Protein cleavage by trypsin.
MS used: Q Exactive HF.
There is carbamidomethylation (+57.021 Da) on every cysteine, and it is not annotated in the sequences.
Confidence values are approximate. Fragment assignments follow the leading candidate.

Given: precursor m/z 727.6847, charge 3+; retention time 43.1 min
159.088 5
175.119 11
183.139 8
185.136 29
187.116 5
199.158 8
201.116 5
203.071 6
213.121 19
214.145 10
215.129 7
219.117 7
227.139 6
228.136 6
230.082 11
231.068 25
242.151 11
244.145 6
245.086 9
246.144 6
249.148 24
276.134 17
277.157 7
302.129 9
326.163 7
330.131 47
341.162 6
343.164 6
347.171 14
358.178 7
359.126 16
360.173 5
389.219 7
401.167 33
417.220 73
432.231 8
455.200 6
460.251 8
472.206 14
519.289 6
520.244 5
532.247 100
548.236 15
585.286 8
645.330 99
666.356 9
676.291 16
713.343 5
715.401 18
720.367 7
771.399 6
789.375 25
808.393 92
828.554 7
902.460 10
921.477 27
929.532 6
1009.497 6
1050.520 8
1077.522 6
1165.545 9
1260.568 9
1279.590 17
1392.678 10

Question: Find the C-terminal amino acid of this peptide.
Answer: Arginine, i.e. R.

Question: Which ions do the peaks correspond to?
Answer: 175.119 -> y1, 228.136 -> int IN, 242.151 -> int QI, 276.134 -> int FQ, 277.157 -> int LY, 330.131 -> b3, 343.164 -> int IND, 347.171 -> int AFQ, 389.219 -> int FQI, 401.167 -> b4, 417.220 -> y4, 460.251 -> int AFQI, 472.206 -> int INDE, 532.247 -> y5, 548.236 -> b5, 645.330 -> y6, 676.291 -> b6, 789.375 -> b7, 808.393 -> y7, 902.460 -> b8, 921.477 -> y8, 1050.520 -> y9, 1165.545 -> y10, 1260.568 -> b11, 1279.590 -> y11, 1392.678 -> y12

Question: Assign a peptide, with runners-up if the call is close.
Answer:
#1 DDVAFQIINDELYLDGNAR - high

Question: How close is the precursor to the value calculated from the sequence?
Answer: The deviation from the calculated m/z of 727.6868 is -2.9 ppm.

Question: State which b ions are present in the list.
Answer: b3, b4, b5, b6, b7, b8 and b11.

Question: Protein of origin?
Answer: Glutamate decarboxylase alpha (gadA, P58228), residues 39 to 57; it is shared, with other genes numbering 1.

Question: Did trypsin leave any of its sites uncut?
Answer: No missed sites.